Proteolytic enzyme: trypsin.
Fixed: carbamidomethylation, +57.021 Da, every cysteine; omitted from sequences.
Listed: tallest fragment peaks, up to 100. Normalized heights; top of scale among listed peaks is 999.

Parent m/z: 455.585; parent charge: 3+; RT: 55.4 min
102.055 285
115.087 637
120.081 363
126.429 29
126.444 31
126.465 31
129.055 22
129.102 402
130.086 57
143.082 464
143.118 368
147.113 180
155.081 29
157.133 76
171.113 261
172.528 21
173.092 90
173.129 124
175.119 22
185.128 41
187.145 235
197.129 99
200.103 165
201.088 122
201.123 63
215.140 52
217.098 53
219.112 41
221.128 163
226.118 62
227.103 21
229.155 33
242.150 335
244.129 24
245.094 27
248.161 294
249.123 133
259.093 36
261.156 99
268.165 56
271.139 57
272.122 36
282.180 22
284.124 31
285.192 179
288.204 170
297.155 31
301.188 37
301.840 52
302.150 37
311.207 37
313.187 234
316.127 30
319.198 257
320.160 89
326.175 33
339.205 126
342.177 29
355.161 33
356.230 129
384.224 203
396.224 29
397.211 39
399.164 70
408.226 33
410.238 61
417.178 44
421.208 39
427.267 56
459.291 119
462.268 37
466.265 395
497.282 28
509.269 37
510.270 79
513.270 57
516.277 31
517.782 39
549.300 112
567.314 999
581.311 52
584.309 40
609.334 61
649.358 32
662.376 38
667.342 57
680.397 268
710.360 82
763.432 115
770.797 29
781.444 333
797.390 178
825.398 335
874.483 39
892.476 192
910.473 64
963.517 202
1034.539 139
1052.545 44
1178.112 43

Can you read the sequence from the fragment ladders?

Neutral precursor mass: 1363.733 Da, from m/z 455.585 at charge 3+.

y series, C-terminal end first, starting from the mass of water plus a proton (19.018):
y1 147.113: +128.095 = K
y2 248.161: +101.048 = T
y3 319.198: +71.037 = A
y4 466.265: +147.067 = F
y5 567.314: +101.049 = T
y6 680.397: +113.083 = L/I
y7 781.444: +101.047 = T
From the final y ion to the full peptide (MH+): 583.30 = an unassigned stretch

b series, reading in from the N-terminus, initial value a proton (1.007):
b2 143.082: +142.075 = perhaps A + A
b3 200.103: +57.021 = G
b4 313.187: +113.084 = L/I
b5 384.224: +71.037 = A
b7 584.309: +200.085 = a mass that would fit A + E

Partial sequence: [gap 142.075]GLA[gap 200.085]TLTFATK. Mass does not tell L from I, so L stands for either.

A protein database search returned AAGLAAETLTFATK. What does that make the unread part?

The gap of 142.075 is AA, calculated 142.074.
The gap of 200.085 is AE, calculated 200.080.
Total: 1363.735 Da calculated, 1363.733 Da from the precursor.

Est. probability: 99%
Annotation: imm. E 102.055; a(2) 115.087; imm. F 120.081; y(1)-H2O 129.102; y(1)-NH3 130.086; b(2) 143.082; internal GL-CO 143.118; y(1) 147.113; internal AT-H2O 155.081; internal LA-CO 157.133; internal GL 171.113; internal AT 173.092; internal LA 185.128; internal TL-CO 187.145; internal TL-H2O 197.129; b(3) 200.103; internal AE 201.088; internal TL 215.140; internal FA 219.112; internal TF-CO 221.128; internal AGL 242.150; y(2) 248.161; internal TF 249.123; internal AAE 272.122; a(4) 285.192; y(3)-H2O 301.188; internal TFA-H2O 302.150; b(4) 313.187; y(3) 319.198; internal TFA 320.160; a(5) 356.230; b(5) 384.224; y(12)+++ 408.226; internal TFAT 421.208; y(4) 466.265; y(10)-H2O++ 517.782; y(5)-H2O 549.300; y(5) 567.314; b(7) 584.309; b(8)-H2O 667.342; y(6) 680.397; y(7)-H2O 763.432; y(7) 781.444; y(8)-H2O 892.476; y(9)-H2O 963.517